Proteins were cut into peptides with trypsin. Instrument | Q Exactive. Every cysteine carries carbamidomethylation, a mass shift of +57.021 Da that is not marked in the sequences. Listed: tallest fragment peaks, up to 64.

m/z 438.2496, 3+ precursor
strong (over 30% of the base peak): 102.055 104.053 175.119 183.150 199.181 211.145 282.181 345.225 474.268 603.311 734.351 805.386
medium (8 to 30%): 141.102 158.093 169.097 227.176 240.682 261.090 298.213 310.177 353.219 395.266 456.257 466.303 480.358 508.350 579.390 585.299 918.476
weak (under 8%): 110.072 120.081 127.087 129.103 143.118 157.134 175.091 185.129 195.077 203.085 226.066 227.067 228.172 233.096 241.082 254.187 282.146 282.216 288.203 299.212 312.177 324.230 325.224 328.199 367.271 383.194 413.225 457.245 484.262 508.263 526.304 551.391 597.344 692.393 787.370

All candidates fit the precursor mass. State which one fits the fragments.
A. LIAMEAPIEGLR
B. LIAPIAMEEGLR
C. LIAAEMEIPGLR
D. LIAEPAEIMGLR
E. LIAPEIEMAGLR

LIAPIAMEEGLR, choice B. Ion matches (b and y): 7 for A, 14 for B, 6 for C, 6 for D and 8 for E.

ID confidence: very strong
Peaks accounted for:
175.119  y1
288.203  y2
345.225  y3
474.268  y4
603.311  y5
734.351  y6
805.386  y7
918.476  y8
508.263  y9++
227.176  b2
298.213  b3
395.266  b4
508.350  b5
579.390  b6
158.093  y1-NH3
328.199  y3-NH3
456.257  y4-H2O
457.245  y4-NH3
585.299  y5-H2O
199.181  a2
367.271  a4
480.358  a5
551.391  a6
141.102  internal-AP-CO
157.134  internal-IA-CO
169.097  internal-AP
175.091  internal-AM-CO
183.150  internal-PI-CO
185.129  internal-IA
203.085  internal-AM
211.145  internal-PI
233.096  internal-ME-CO
261.090  internal-ME
282.181  internal-IAP
353.219  internal-APIA
413.225  internal-PIAM
102.055  imm(E)
104.053  imm(M)